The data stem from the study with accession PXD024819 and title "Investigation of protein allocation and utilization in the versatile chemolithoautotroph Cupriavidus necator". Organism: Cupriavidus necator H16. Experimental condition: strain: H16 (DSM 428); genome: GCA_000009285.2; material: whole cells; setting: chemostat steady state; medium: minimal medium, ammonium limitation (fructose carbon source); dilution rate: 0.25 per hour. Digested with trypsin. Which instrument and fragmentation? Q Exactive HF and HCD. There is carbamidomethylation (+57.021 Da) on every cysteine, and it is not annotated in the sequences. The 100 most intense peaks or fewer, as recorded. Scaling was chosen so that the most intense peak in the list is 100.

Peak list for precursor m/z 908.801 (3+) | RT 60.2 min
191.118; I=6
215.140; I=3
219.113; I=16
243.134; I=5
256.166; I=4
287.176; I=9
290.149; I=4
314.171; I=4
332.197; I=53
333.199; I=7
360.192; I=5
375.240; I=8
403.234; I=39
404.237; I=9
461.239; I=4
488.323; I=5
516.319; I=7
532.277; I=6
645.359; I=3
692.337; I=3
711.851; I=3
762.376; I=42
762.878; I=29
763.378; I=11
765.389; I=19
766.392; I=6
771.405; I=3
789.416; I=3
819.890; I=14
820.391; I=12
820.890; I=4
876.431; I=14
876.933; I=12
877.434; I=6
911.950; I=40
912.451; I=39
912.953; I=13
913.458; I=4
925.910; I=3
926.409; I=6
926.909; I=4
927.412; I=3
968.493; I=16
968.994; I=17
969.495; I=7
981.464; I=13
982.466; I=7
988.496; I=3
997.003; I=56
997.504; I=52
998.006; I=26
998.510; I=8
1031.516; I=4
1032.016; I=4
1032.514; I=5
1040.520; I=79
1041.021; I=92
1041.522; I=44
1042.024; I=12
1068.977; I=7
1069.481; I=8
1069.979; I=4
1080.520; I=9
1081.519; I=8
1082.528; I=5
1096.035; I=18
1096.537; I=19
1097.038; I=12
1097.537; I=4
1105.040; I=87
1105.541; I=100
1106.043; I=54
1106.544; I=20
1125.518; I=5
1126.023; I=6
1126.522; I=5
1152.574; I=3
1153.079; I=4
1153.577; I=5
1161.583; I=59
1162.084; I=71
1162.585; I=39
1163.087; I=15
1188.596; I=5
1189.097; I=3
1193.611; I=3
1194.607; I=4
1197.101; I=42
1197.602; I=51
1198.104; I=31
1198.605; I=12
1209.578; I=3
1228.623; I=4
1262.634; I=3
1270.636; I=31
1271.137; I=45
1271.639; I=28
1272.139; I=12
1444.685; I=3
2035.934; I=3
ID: AIFALESGIAIDTGRLDTDNTLFDR
How sure: confident
Formula: C119H190N32O41; Matched intensity: 93%
Ions assigned: y2 290.15, y3²⁺ 219.11, y6 765.39, y8 981.46, y10 1209.58, y12²⁺ 711.85, y13²⁺ 762.38, y14²⁺ 819.89, y15²⁺ 876.43, y16²⁺ 911.95, y17²⁺ 968.49, y18²⁺ 997.00, y19²⁺ 1040.52, y20²⁺ 1105.04, y21²⁺ 1161.58, y22²⁺ 1197.10, y23²⁺ 1270.64, b3 332.20, b4 403.23, b5 516.32, b6 645.36, b8 789.42, y18-NH3²⁺ 988.50, y19-H2O²⁺ 1031.52, y20-H2O²⁺ 1096.04, y21-H2O²⁺ 1152.57, y22-NH3²⁺ 1188.60, b8-H2O 771.41, a4 375.24, a5 488.32, int. TL 215.14, int. LE 243.13, int. ALE 314.17, int. FALE 461.24, b3 13C 333.20, b4 13C 404.24, y13²⁺ 13C 762.88, y13²⁺ 13C2 763.38, y6 13C 766.39, y14²⁺ 13C 820.39, y14²⁺ 13C2 820.89, y15²⁺ 13C 876.93, y15²⁺ 13C2 877.43, y16²⁺ 13C 912.45, y16²⁺ 13C2 912.95, y16²⁺ 13C3 913.46, y17²⁺ 13C 968.99, y17²⁺ 13C2 969.50, y8 13C 982.47, y18²⁺ 13C 997.50, y18²⁺ 13C2 998.01, y18²⁺ 13C3 998.51, y19-H2O²⁺ 13C 1032.02, y19-H2O²⁺ 13C2 1032.51, y19²⁺ 13C 1041.02, y19²⁺ 13C2 1041.52, y19²⁺ 13C3 1042.02, y20-H2O²⁺ 13C 1096.54, y20-H2O²⁺ 13C2 1097.04, y20-H2O²⁺ 13C3 1097.54, y20²⁺ 13C 1105.54, y20²⁺ 13C2 1106.04, y20²⁺ 13C3 1106.54, y21-H2O²⁺ 13C 1153.08, y21-H2O²⁺ 13C2 1153.58, y21²⁺ 13C 1162.08, y21²⁺ 13C2 1162.59, y21²⁺ 13C3 1163.09, y22-NH3²⁺ 13C 1189.10, y22²⁺ 13C 1197.60, y22²⁺ 13C2 1198.10, y22²⁺ 13C3 1198.61, y23²⁺ 13C 1271.14, y23²⁺ 13C2 1271.64, y23²⁺ 13C3 1272.14